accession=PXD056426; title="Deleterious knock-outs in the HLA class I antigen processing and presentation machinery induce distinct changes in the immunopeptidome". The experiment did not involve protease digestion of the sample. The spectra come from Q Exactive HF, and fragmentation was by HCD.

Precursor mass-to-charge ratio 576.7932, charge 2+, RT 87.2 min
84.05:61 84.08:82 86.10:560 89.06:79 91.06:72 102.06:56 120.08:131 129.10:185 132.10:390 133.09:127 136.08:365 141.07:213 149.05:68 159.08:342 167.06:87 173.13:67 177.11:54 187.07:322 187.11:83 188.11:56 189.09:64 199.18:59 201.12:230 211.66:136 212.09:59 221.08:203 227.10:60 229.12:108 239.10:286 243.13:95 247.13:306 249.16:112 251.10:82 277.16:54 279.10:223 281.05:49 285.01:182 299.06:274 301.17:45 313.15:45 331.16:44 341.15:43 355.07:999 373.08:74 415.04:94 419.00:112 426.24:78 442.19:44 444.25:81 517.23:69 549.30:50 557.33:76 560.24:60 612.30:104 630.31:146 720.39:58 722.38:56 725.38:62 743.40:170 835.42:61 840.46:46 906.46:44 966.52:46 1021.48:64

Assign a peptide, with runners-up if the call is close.
GEDSKLIYDL
Estimated probability: 99%

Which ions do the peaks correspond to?
84.05 Imm-E-H2O | 84.08 Imm-K-NH3 | 86.10 Imm-L/I | 102.06 Imm-E | 132.10 y1 | 136.08 Imm-Y | 159.08 a2 | 187.07 b2 | 229.12 y2-H2O | 247.13 y2 | 313.15 internal DSK-H2O | 331.16 internal DSK | 444.25 internal DSKL | 517.23 b5 | 612.30 b6-H2O | 630.31 b6 | 725.38 b7-H2O | 743.40 b7 | 906.46 b8 | 966.52 y8 | 1021.48 b9

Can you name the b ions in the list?
b2, b5, b6, b7, b8 and b9.

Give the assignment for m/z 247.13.
The peak at m/z 247.13 is the ion y2, which here means the last 2 residues (DL), charge 1+.